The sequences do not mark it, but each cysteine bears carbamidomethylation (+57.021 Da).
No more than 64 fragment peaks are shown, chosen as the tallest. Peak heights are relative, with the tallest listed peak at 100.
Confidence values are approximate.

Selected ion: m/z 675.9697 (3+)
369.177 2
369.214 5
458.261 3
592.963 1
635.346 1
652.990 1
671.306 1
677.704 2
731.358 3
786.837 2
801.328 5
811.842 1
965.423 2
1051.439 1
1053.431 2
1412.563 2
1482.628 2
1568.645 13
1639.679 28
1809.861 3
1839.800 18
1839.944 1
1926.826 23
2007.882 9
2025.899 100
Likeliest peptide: VSK[Lactyl]ASADLMSYCEEHAR
P(correct): 40%
Other contenders: none found
Annotation: 2025.899 parent; 1639.679 y(14); 1926.826 y(16); 1839.800 y(15); 1568.645 y(13); 801.328 y(6); 369.214 b(3)-H2O; 731.358 b(7); 458.261 b(4); 811.842 y(14)-NH3 2+

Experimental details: Taxonomy: Mus musculus. Digestion protease: trypsin. Instrument | timsTOF Pro. Fragment m/z values are singly charged equivalents where a charge could be assigned, and as recorded otherwise.